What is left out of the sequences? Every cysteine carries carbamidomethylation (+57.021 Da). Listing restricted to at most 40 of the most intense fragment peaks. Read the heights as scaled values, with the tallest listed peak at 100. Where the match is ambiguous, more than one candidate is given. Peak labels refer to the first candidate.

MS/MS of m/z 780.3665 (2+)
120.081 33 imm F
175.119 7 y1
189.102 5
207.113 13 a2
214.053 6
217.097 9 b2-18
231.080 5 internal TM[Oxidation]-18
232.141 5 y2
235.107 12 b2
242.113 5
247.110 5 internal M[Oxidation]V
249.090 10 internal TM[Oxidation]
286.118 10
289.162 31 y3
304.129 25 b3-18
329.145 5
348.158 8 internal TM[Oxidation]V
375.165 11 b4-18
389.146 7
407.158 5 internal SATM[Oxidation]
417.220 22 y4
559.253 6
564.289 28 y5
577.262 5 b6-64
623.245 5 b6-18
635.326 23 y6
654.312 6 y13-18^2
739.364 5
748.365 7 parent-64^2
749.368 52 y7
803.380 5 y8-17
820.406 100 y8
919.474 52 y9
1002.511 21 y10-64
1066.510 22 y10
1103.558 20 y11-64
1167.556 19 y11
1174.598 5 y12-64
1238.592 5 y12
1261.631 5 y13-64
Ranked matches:
* FSSATM[Oxidation]VANAFQGGR | confident, 99%
Mods: oxidation on M6 | Calculated mass: 1558.7198 Da | Error: -0.9 ppm | Matched intensity: 92%

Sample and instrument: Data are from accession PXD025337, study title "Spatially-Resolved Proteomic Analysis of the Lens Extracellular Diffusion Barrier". Organism(s): Bos taurus. Conditions of this sample: material: lens cortex (laser capture microdissected). The peptides result from digestion with trypsin. Setup: Q Exactive Plus, HCD.